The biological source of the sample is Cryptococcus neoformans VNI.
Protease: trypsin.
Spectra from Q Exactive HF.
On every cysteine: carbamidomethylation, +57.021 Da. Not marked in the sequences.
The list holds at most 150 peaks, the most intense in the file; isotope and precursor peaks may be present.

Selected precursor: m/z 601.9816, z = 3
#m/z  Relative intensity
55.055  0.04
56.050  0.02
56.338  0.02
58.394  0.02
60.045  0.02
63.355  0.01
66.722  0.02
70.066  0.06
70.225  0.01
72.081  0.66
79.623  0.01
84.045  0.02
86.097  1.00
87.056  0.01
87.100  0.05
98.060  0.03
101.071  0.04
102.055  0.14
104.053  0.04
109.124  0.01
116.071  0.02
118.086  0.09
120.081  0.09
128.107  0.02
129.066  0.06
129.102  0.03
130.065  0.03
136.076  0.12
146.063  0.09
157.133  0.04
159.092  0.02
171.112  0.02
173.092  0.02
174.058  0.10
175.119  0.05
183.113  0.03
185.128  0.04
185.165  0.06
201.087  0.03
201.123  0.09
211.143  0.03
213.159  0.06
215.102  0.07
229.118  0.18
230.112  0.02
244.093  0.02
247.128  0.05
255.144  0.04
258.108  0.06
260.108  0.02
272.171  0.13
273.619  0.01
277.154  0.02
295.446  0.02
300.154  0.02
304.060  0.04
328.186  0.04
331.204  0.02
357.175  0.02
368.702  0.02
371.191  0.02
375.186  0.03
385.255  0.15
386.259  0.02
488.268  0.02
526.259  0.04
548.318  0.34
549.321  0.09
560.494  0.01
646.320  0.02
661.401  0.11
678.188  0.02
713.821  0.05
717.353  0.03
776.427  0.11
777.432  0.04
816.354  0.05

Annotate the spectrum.
175.119 y(1), 272.171 y(2), 385.255 y(3), 548.318 y(4), 661.401 y(5), 331.204 y(5)²⁺, 776.427 y(6), 174.058 b(1), 816.354 b(7), 255.144 y(2)-NH3, 146.063 a(1), 185.165 int VL-CO, 201.123 int DL-CO, 211.143 int IP, 213.159 int VL, 215.102 int VD, 229.118 int DL, 244.093 int EN, 277.154 int LY, 328.186 int LVD, 70.066 imm(P), 72.081 imm(V), 84.045 imm(E-H2O), 86.097 imm(L/I), 87.056 imm(N), 102.055 imm(E), 104.053 imm(M), 136.076 imm(Y), 87.100 imm(L/I) 13C, 386.259 y(3) 13C, 549.321 y(4) 13C, 777.432 y(6) 13C

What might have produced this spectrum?
#1 [Acetyl]-MENDKGVLVDLYIPR - 99%